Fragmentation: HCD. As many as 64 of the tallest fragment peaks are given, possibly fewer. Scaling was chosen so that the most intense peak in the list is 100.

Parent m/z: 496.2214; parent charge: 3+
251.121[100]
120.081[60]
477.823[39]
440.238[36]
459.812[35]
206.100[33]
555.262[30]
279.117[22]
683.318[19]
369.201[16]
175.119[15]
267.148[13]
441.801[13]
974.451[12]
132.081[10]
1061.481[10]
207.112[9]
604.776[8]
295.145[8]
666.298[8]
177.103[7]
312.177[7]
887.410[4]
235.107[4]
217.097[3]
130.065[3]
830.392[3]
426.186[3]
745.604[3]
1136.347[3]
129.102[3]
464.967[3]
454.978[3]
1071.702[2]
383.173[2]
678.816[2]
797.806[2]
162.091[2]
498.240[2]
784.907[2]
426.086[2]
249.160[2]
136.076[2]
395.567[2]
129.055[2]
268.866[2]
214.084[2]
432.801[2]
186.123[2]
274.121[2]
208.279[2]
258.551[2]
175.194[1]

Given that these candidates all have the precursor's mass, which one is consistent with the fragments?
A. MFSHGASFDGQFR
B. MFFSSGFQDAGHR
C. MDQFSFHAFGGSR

The answer is MFFSSGFQDAGHR, option B. A count of matched b and y ions gives 3 for A, 13 for B and 1 for C.

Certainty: confident
Ions assigned: F immonium 120.08; y1 175.12; int FS-CO 207.11; int FS-H2O 217.10; int FS 235.11; a2 251.12; int FF-CO 267.15; b2 279.12; int FF 295.15; y2 312.18; y3 369.20; b3 426.19; y4 440.24; y5 555.26; y11++ 604.78; y6-NH3 666.30; y6 683.32; y7 830.39; y8 887.41; y9 974.45; y10 1061.48